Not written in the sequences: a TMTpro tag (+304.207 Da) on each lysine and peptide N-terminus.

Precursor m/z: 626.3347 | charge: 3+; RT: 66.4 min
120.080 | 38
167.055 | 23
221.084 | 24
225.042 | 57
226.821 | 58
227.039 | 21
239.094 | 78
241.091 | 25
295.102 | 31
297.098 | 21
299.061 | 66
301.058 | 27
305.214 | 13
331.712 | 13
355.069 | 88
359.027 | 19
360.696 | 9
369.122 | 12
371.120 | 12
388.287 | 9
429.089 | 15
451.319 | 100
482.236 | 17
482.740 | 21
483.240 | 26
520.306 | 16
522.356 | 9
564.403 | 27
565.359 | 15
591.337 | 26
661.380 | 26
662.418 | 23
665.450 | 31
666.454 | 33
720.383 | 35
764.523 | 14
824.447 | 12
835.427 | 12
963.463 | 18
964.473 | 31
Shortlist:
1. NLEYFDEPNK, 0.95
Modifications: only the fixed ones
Theoretical neutral mass: 1875.9864 Da
Error: -2.2 ppm
Intensity explained: 21%
Residues the ladder does not order: N1-E3, F5-E7
Identified fragments: 451.319 is y1, 120.080 is imm F, 661.380 is b3, 662.418 is y3, 565.359 is y2, 331.712 is y3²⁺, 305.214 is tag ion, 824.447 is b4
Probable second peptide in the scan: TNAENEFVTIK (3+, m/z 625.35): 520.306 is b2, 564.403 is y2, 591.337 is b3, 665.450 is y3, 720.383 is b4, 764.523 is y4, 963.463 is b6

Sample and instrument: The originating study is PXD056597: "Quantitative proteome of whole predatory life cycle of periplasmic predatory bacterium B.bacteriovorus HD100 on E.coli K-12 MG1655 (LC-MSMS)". Organism: Bdellovibrio bacteriovorus HD100. Experimental condition: strain: HD100 and K-12 MG1655; material: cell pellet; genotype: wild type; medium: Ca/HEPES buffer. The protease here was trypsin. The instrument was Orbitrap Fusion Lumos.